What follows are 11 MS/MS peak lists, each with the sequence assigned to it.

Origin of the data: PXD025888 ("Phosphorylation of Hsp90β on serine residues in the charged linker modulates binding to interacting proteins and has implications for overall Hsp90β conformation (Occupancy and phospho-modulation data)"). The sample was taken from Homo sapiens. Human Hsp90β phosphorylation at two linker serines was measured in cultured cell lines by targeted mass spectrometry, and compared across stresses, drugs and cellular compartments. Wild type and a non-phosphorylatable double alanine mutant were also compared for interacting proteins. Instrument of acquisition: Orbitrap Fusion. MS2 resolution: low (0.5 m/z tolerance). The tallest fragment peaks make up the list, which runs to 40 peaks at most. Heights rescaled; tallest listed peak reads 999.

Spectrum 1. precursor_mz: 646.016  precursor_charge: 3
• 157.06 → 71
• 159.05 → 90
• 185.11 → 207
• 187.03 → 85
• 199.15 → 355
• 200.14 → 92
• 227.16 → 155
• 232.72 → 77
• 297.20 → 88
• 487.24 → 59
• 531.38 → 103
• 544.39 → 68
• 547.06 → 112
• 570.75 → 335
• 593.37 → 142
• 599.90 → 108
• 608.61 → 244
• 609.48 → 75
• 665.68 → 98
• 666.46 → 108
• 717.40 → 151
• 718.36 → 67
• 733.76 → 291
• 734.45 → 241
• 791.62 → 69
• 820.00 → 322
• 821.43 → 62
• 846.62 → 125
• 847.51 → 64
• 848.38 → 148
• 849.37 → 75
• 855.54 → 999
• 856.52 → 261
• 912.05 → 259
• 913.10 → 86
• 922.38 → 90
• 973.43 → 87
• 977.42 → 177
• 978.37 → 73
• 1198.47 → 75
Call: ILAGDK[+8.0142]NYITMDELR[+10.0083]R[+10.0083], very strong
Peak identities:
• 157.06 → 71 = ?
• 159.05 → 90 = ?
• 185.11 → 207 = y1
• 187.03 → 85 = ?
• 199.15 → 355 = a2
• 200.14 → 92 = ?
• 227.16 → 155 = b2
• 232.72 → 77 = y3 2+
• 297.20 → 88 = y4 2+
• 487.24 → 59 = ?
• 531.38 → 103 = ?
• 544.39 → 68 = ?
• 547.06 → 112 = y13 3+
• 570.75 → 335 = y14 3+
• 593.37 → 142 = y4
• 599.90 → 108 = y9-H2O 2+
• 608.61 → 244 = y15 3+ or y9 2+
• 609.48 → 75 = ?
• 665.68 → 98 = y10 2+
• 666.46 → 108 = ?
• 717.40 → 151 = ?
• 718.36 → 67 = ?
• 733.76 → 291 = y11 2+
• 734.45 → 241 = ?
• 791.62 → 69 = y12 2+
• 820.00 → 322 = y13 2+
• 821.43 → 62 = y6-H2O
• 846.62 → 125 = y14-H2O 2+
• 847.51 → 64 = ?
• 848.38 → 148 = ?
• 849.37 → 75 = ?
• 855.54 → 999 = y14 2+
• 856.52 → 261 = ?
• 912.05 → 259 = y15 2+
• 913.10 → 86 = ?
• 922.38 → 90 = y7-H2O
• 973.43 → 87 = ?
• 977.42 → 177 = ?
• 978.37 → 73 = ?
• 1198.47 → 75 = y9-H2O

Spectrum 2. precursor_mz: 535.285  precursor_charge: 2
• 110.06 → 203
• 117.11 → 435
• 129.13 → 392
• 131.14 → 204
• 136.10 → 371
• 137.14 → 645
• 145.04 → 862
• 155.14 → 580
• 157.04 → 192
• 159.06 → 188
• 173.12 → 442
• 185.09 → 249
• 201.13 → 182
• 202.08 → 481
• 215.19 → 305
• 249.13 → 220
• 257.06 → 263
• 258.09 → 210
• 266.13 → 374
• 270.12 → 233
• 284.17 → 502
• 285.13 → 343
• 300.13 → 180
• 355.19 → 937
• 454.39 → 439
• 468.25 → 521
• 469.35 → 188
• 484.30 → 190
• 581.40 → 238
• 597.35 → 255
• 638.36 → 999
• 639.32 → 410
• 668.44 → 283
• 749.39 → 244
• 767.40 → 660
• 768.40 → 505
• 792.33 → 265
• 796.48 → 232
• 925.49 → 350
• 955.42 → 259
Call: SGGTEGLLAEK[+8.0142], very strong
Peak identities:
• 110.06 → 203 = ?
• 117.11 → 435 = a2
• 129.13 → 392 = ?
• 131.14 → 204 = ?
• 136.10 → 371 = ?
• 137.14 → 645 = y1-H2O
• 145.04 → 862 = b2
• 155.14 → 580 = y1
• 157.04 → 192 = ?
• 159.06 → 188 = ?
• 173.12 → 442 = ?
• 185.09 → 249 = ?
• 201.13 → 182 = ?
• 202.08 → 481 = b3
• 215.19 → 305 = ?
• 249.13 → 220 = ?
• 257.06 → 263 = ?
• 258.09 → 210 = ?
• 266.13 → 374 = ?
• 270.12 → 233 = ?
• 284.17 → 502 = y2
• 285.13 → 343 = ?
• 300.13 → 180 = ?
• 355.19 → 937 = y3
• 454.39 → 439 = ?
• 468.25 → 521 = y4
• 469.35 → 188 = y4 iso1
• 484.30 → 190 = ?
• 581.40 → 238 = y5
• 597.35 → 255 = ?
• 638.36 → 999 = y6
• 639.32 → 410 = y6 iso1
• 668.44 → 283 = ?
• 749.39 → 244 = y7-H2O
• 767.40 → 660 = y7
• 768.40 → 505 = ?
• 792.33 → 265 = ?
• 796.48 → 232 = ?
• 925.49 → 350 = y9
• 955.42 → 259 = ?

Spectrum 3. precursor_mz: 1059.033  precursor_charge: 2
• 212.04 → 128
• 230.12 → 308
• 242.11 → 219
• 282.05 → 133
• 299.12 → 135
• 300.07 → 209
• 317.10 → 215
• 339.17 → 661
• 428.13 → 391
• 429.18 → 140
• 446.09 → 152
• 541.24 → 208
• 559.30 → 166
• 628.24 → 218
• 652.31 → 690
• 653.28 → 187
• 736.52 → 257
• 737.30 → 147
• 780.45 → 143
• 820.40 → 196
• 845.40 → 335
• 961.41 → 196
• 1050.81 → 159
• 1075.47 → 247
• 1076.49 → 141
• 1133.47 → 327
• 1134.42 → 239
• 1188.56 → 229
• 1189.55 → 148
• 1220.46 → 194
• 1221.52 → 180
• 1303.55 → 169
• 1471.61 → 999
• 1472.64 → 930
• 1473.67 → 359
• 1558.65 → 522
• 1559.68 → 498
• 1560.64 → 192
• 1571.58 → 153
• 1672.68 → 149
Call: ESTQLSPADLTEGK[+8.0142]PTDPSK[+8.0142], very strong
Peak identities:
• 212.04 → 128 = ?
• 230.12 → 308 = ?
• 242.11 → 219 = y2
• 282.05 → 133 = ?
• 299.12 → 135 = ?
• 300.07 → 209 = b3-H2O
• 317.10 → 215 = ?
• 339.17 → 661 = y3
• 428.13 → 391 = b4-H2O
• 429.18 → 140 = ?
• 446.09 → 152 = b4
• 541.24 → 208 = b5-H2O
• 559.30 → 166 = b5
• 628.24 → 218 = b6-H2O
• 652.31 → 690 = y6
• 653.28 → 187 = y6 iso1
• 736.52 → 257 = y14 2+
• 737.30 → 147 = ?
• 780.45 → 143 = ?
• 820.40 → 196 = ?
• 845.40 → 335 = y8
• 961.41 → 196 = ?
• 1050.81 → 159 = ?
• 1075.47 → 247 = y10
• 1076.49 → 141 = y10 iso1
• 1133.47 → 327 = ?
• 1134.42 → 239 = ?
• 1188.56 → 229 = y11
• 1189.55 → 148 = y11 iso1
• 1220.46 → 194 = ?
• 1221.52 → 180 = ?
• 1303.55 → 169 = y12
• 1471.61 → 999 = y14
• 1472.64 → 930 = y14 iso1
• 1473.67 → 359 = ?
• 1558.65 → 522 = y15
• 1559.68 → 498 = y15 iso1
• 1560.64 → 192 = ?
• 1571.58 → 153 = ?
• 1672.68 → 149 = ?

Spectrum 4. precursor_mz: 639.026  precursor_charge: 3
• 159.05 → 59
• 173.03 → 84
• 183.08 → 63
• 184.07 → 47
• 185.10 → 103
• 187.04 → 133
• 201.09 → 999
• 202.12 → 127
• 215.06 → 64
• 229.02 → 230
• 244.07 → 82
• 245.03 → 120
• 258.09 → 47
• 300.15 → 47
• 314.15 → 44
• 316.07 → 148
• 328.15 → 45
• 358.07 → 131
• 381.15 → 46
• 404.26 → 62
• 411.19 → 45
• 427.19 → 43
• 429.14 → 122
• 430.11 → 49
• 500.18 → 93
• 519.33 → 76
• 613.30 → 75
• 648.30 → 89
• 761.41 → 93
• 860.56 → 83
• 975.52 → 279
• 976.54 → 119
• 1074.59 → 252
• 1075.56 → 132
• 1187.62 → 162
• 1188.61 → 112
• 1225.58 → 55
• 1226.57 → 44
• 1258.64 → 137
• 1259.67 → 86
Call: DLADELALVDVIEDK[+8.0142]LK[+8.0142], very strong
Peak identities:
• 159.05 → 59 = ?
• 173.03 → 84 = ?
• 183.08 → 63 = ?
• 184.07 → 47 = ?
• 185.10 → 103 = ?
• 187.04 → 133 = ?
• 201.09 → 999 = a2
• 202.12 → 127 = ?
• 215.06 → 64 = ?
• 229.02 → 230 = b2
• 244.07 → 82 = ?
• 245.03 → 120 = ?
• 258.09 → 47 = ?
• 300.15 → 47 = b3
• 314.15 → 44 = ?
• 316.07 → 148 = ?
• 328.15 → 45 = ?
• 358.07 → 131 = ?
• 381.15 → 46 = y6 2+
• 404.26 → 62 = y3
• 411.19 → 45 = ?
• 427.19 → 43 = ?
• 429.14 → 122 = ?
• 430.11 → 49 = ?
• 500.18 → 93 = ?
• 519.33 → 76 = y4
• 613.30 → 75 = ?
• 648.30 → 89 = y5
• 761.41 → 93 = y6
• 860.56 → 83 = y7
• 975.52 → 279 = y8
• 976.54 → 119 = y8 iso1
• 1074.59 → 252 = y9
• 1075.56 → 132 = y9 iso1
• 1187.62 → 162 = y10
• 1188.61 → 112 = y10 iso1
• 1225.58 → 55 = ?
• 1226.57 → 44 = ?
• 1258.64 → 137 = y11
• 1259.67 → 86 = y11 iso1

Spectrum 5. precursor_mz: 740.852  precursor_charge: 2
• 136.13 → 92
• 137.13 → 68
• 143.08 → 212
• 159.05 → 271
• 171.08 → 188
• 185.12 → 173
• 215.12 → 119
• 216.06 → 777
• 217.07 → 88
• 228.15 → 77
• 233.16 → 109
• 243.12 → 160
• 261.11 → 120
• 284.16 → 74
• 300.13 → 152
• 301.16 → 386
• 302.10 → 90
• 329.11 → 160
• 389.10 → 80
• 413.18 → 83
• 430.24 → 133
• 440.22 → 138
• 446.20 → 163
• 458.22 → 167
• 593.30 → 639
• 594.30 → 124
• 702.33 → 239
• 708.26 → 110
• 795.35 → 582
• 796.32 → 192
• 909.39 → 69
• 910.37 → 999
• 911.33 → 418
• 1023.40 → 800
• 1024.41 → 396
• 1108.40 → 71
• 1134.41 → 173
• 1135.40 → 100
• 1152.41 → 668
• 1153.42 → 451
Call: TGGLEIDSDFGGFR[+10.0083], very strong
Peak identities:
• 136.13 → 92 = ?
• 137.13 → 68 = ?
• 143.08 → 212 = ?
• 159.05 → 271 = b2
• 171.08 → 188 = ?
• 185.12 → 173 = y1
• 215.12 → 119 = ?
• 216.06 → 777 = b3
• 217.07 → 88 = ?
• 228.15 → 77 = ?
• 233.16 → 109 = ?
• 243.12 → 160 = ?
• 261.11 → 120 = ?
• 284.16 → 74 = ?
• 300.13 → 152 = ?
• 301.16 → 386 = a4
• 302.10 → 90 = ?
• 329.11 → 160 = b4
• 389.10 → 80 = y3
• 413.18 → 83 = ?
• 430.24 → 133 = a5
• 440.22 → 138 = b5-H2O
• 446.20 → 163 = y4
• 458.22 → 167 = b5
• 593.30 → 639 = y5
• 594.30 → 124 = y5 iso1
• 702.33 → 239 = ?
• 708.26 → 110 = y6
• 795.35 → 582 = y7
• 796.32 → 192 = y7 iso1
• 909.39 → 69 = ?
• 910.37 → 999 = y8
• 911.33 → 418 = y8 iso1
• 1023.40 → 800 = y9
• 1024.41 → 396 = y9 iso1
• 1108.40 → 71 = ?
• 1134.41 → 173 = y10-H2O
• 1135.40 → 100 = y10-H2O iso1
• 1152.41 → 668 = y10
• 1153.42 → 451 = y10 iso1

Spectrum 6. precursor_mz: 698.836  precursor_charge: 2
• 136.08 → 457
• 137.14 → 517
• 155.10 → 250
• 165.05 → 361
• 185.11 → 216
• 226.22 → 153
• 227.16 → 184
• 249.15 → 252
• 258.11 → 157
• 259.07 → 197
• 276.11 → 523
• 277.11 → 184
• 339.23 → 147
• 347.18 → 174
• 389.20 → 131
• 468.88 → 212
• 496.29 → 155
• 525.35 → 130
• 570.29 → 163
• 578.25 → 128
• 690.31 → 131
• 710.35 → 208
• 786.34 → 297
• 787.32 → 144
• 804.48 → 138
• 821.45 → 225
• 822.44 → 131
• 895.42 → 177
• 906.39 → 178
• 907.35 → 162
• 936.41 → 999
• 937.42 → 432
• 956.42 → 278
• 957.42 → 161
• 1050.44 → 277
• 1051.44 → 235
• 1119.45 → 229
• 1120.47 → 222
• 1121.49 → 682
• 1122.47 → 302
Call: FQANPEANWGPR[+10.0083], very strong
Peak identities:
• 136.08 → 457 = ?
• 137.14 → 517 = ?
• 155.10 → 250 = ?
• 165.05 → 361 = ?
• 185.11 → 216 = y1
• 226.22 → 153 = ?
• 227.16 → 184 = ?
• 249.15 → 252 = ?
• 258.11 → 157 = b2-H2O
• 259.07 → 197 = b2-NH3
• 276.11 → 523 = b2
• 277.11 → 184 = ?
• 339.23 → 147 = y3
• 347.18 → 174 = b3
• 389.20 → 131 = ?
• 468.88 → 212 = y8 2+
• 496.29 → 155 = ?
• 525.35 → 130 = y4
• 570.29 → 163 = ?
• 578.25 → 128 = ?
• 690.31 → 131 = ?
• 710.35 → 208 = y6
• 786.34 → 297 = ?
• 787.32 → 144 = ?
• 804.48 → 138 = ?
• 821.45 → 225 = y7-H2O
• 822.44 → 131 = y7-H2O iso1
• 895.42 → 177 = ?
• 906.39 → 178 = ?
• 907.35 → 162 = ?
• 936.41 → 999 = y8
• 937.42 → 432 = y8 iso1
• 956.42 → 278 = ?
• 957.42 → 161 = ?
• 1050.44 → 277 = y9
• 1051.44 → 235 = y9 iso1
• 1119.45 → 229 = ?
• 1120.47 → 222 = ?
• 1121.49 → 682 = y10
• 1122.47 → 302 = y10 iso1

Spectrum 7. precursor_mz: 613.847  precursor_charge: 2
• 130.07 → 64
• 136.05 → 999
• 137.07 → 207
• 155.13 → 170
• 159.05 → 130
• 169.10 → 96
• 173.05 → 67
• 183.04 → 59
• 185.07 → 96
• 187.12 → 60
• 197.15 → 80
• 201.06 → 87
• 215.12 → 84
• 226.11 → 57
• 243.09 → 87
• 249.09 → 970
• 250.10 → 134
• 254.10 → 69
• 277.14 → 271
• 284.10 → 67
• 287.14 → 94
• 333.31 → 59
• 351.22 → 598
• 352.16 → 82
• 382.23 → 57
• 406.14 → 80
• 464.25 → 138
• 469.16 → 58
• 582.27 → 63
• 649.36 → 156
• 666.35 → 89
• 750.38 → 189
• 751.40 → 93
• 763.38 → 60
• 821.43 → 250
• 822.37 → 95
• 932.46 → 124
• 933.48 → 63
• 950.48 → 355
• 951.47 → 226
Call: YLEATGQLPVK[+8.0142], very strong
Peak identities:
• 130.07 → 64 = ?
• 136.05 → 999 = ?
• 137.07 → 207 = ?
• 155.13 → 170 = y1
• 159.05 → 130 = ?
• 169.10 → 96 = ?
• 173.05 → 67 = ?
• 183.04 → 59 = ?
• 185.07 → 96 = ?
• 187.12 → 60 = ?
• 197.15 → 80 = ?
• 201.06 → 87 = ?
• 215.12 → 84 = ?
• 226.11 → 57 = ?
• 243.09 → 87 = ?
• 249.09 → 970 = a2
• 250.10 → 134 = ?
• 254.10 → 69 = y2
• 277.14 → 271 = b2
• 284.10 → 67 = ?
• 287.14 → 94 = ?
• 333.31 → 59 = y3-H2O
• 351.22 → 598 = y3
• 352.16 → 82 = y3 iso1
• 382.23 → 57 = ?
• 406.14 → 80 = b3
• 464.25 → 138 = y4
• 469.16 → 58 = ?
• 582.27 → 63 = ?
• 649.36 → 156 = y6
• 666.35 → 89 = ?
• 750.38 → 189 = y7
• 751.40 → 93 = y7 iso1
• 763.38 → 60 = b7
• 821.43 → 250 = y8
• 822.37 → 95 = y8 iso1
• 932.46 → 124 = y9-H2O
• 933.48 → 63 = ?
• 950.48 → 355 = y9
• 951.47 → 226 = y9 iso1

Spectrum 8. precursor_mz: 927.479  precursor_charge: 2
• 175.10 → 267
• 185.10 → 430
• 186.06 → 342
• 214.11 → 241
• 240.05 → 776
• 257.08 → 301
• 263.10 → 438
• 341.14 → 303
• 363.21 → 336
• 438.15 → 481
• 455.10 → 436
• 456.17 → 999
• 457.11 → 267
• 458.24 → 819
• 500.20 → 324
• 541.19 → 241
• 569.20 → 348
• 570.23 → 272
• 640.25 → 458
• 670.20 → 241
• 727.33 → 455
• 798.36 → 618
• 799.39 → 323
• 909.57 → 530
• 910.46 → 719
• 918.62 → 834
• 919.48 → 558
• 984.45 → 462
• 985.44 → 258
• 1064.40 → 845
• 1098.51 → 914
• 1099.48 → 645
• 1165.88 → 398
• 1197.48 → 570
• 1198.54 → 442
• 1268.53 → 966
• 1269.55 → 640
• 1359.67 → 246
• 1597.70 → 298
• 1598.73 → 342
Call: QQTDIAVNWAGGLHHAK[+8.0142], very strong
Peak identities:
• 175.10 → 267 = ?
• 185.10 → 430 = ?
• 186.06 → 342 = ?
• 214.11 → 241 = ?
• 240.05 → 776 = b2-NH3
• 257.08 → 301 = b2
• 263.10 → 438 = ?
• 341.14 → 303 = b3-NH3
• 363.21 → 336 = y3
• 438.15 → 481 = ?
• 455.10 → 436 = b4-H2O
• 456.17 → 999 = b4-NH3
• 457.11 → 267 = b4-NH3 iso1
• 458.24 → 819 = ?
• 500.20 → 324 = y4
• 541.19 → 241 = y10-NH3 2+ or y10-H2O 2+
• 569.20 → 348 = b5-NH3
• 570.23 → 272 = ?
• 640.25 → 458 = b6-NH3
• 670.20 → 241 = y6
• 727.33 → 455 = y7
• 798.36 → 618 = y8
• 799.39 → 323 = y8 iso1
• 909.57 → 530 = ?
• 910.46 → 719 = ?
• 918.62 → 834 = p-H2O 2+
• 919.48 → 558 = ?
• 984.45 → 462 = y9
• 985.44 → 258 = y9 iso1
• 1064.40 → 845 = ?
• 1098.51 → 914 = y10
• 1099.48 → 645 = y10 iso1
• 1165.88 → 398 = ?
• 1197.48 → 570 = y11
• 1198.54 → 442 = y11 iso1
• 1268.53 → 966 = y12
• 1269.55 → 640 = y12 iso1
• 1359.67 → 246 = ?
• 1597.70 → 298 = y15
• 1598.73 → 342 = y15 iso1

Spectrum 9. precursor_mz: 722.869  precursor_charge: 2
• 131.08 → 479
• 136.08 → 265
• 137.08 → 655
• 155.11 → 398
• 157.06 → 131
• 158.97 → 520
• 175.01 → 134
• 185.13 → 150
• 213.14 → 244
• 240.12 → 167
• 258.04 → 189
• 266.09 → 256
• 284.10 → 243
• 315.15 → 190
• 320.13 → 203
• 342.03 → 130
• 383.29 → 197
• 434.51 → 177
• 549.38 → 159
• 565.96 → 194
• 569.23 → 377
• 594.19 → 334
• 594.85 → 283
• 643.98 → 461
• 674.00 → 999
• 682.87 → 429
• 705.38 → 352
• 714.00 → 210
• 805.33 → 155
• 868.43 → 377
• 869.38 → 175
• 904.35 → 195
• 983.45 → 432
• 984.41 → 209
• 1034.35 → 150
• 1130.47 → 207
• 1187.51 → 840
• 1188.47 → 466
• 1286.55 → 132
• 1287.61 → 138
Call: SAVGFDYK[+8.0142]GEVEK[+8.0142], very strong
Peak identities:
• 131.08 → 479 = a2
• 136.08 → 265 = Y immonium
• 137.08 → 655 = y1-H2O
• 155.11 → 398 = y1
• 157.06 → 131 = ?
• 158.97 → 520 = b2
• 175.01 → 134 = ?
• 185.13 → 150 = ?
• 213.14 → 244 = ?
• 240.12 → 167 = b3-H2O
• 258.04 → 189 = b3
• 266.09 → 256 = y2-H2O
• 284.10 → 243 = y2
• 315.15 → 190 = b4
• 320.13 → 203 = ?
• 342.03 → 130 = ?
• 383.29 → 197 = y3
• 434.51 → 177 = ?
• 549.38 → 159 = ?
• 565.96 → 194 = y9 2+
• 569.23 → 377 = y5
• 594.19 → 334 = y10 2+
• 594.85 → 283 = ?
• 643.98 → 461 = y11 2+
• 674.00 → 999 = ?
• 682.87 → 429 = ?
• 705.38 → 352 = y6
• 714.00 → 210 = p-H2O 2+
• 805.33 → 155 = ?
• 868.43 → 377 = y7
• 869.38 → 175 = y7 iso1
• 904.35 → 195 = ?
• 983.45 → 432 = y8
• 984.41 → 209 = y8 iso1
• 1034.35 → 150 = ?
• 1130.47 → 207 = y9
• 1187.51 → 840 = y10
• 1188.47 → 466 = y10 iso1
• 1286.55 → 132 = y11
• 1287.61 → 138 = ?

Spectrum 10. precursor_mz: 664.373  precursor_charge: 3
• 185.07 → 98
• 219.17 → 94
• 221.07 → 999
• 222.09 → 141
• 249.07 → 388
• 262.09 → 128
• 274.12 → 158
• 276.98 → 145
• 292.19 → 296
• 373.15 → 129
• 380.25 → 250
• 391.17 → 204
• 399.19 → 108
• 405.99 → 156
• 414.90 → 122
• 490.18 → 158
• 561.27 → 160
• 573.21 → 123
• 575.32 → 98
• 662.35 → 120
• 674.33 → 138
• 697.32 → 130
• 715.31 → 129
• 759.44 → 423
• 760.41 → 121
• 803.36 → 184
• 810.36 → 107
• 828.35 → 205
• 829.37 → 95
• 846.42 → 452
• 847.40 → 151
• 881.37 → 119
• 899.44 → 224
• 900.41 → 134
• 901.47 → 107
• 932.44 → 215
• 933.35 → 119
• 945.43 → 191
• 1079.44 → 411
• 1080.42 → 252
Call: TPLSTGGTLAFVSPSLAVHK[+8.0142], very strong
Peak identities:
• 185.07 → 98 = ?
• 219.17 → 94 = ?
• 221.07 → 999 = ?
• 222.09 → 141 = ?
• 249.07 → 388 = ?
• 262.09 → 128 = ?
• 274.12 → 158 = y2-H2O
• 276.98 → 145 = ?
• 292.19 → 296 = y2
• 373.15 → 129 = y3-H2O
• 380.25 → 250 = y7 2+
• 391.17 → 204 = y3
• 399.19 → 108 = b4
• 405.99 → 156 = ?
• 414.90 → 122 = ?
• 490.18 → 158 = ?
• 561.27 → 160 = ?
• 573.21 → 123 = b12 2+ or y11-H2O 2+
• 575.32 → 98 = y5
• 662.35 → 120 = y6
• 674.33 → 138 = ?
• 697.32 → 130 = b8-H2O
• 715.31 → 129 = b8
• 759.44 → 423 = y7
• 760.41 → 121 = y7 iso1
• 803.36 → 184 = ?
• 810.36 → 107 = b9-H2O
• 828.35 → 205 = b9
• 829.37 → 95 = ?
• 846.42 → 452 = y8
• 847.40 → 151 = y8 iso1
• 881.37 → 119 = b10-H2O
• 899.44 → 224 = b10
• 900.41 → 134 = b10 iso1
• 901.47 → 107 = ?
• 932.44 → 215 = ?
• 933.35 → 119 = ?
• 945.43 → 191 = y9 or y19 2+
• 1079.44 → 411 = ?
• 1080.42 → 252 = ?

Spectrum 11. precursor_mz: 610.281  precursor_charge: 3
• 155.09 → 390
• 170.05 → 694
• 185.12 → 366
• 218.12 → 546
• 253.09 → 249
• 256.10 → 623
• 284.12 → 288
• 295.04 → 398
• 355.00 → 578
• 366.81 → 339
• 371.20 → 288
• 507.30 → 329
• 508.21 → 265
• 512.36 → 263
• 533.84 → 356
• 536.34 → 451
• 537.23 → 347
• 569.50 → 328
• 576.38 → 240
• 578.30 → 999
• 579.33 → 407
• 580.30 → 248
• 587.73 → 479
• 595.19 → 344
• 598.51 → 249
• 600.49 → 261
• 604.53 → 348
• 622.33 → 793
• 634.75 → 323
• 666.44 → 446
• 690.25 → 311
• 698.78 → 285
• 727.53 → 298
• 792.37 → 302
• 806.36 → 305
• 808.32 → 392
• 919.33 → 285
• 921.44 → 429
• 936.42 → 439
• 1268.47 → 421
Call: NMEK[+8.0142]EHMDAINHDTK[+8.0142], very strong
Peak identities:
• 155.09 → 390 = y1
• 170.05 → 694 = ?
• 185.12 → 366 = ?
• 218.12 → 546 = a2
• 253.09 → 249 = ?
• 256.10 → 623 = y2
• 284.12 → 288 = ?
• 295.04 → 398 = ?
• 355.00 → 578 = ?
• 366.81 → 339 = ?
• 371.20 → 288 = y3
• 507.30 → 329 = ?
• 508.21 → 265 = ?
• 512.36 → 263 = b8 2+
• 533.84 → 356 = ?
• 536.34 → 451 = ?
• 537.23 → 347 = ?
• 569.50 → 328 = ?
• 576.38 → 240 = ?
• 578.30 → 999 = ?
• 579.33 → 407 = ?
• 580.30 → 248 = ?
• 587.73 → 479 = ?
• 595.19 → 344 = y10 2+
• 598.51 → 249 = ?
• 600.49 → 261 = ?
• 604.53 → 348 = ?
• 622.33 → 793 = y5
• 634.75 → 323 = ?
• 666.44 → 446 = ?
• 690.25 → 311 = ?
• 698.78 → 285 = ?
• 727.53 → 298 = y12 2+
• 792.37 → 302 = y13 2+
• 806.36 → 305 = y7
• 808.32 → 392 = ?
• 919.33 → 285 = ?
• 921.44 → 429 = y8
• 936.42 → 439 = ?
• 1268.47 → 421 = ?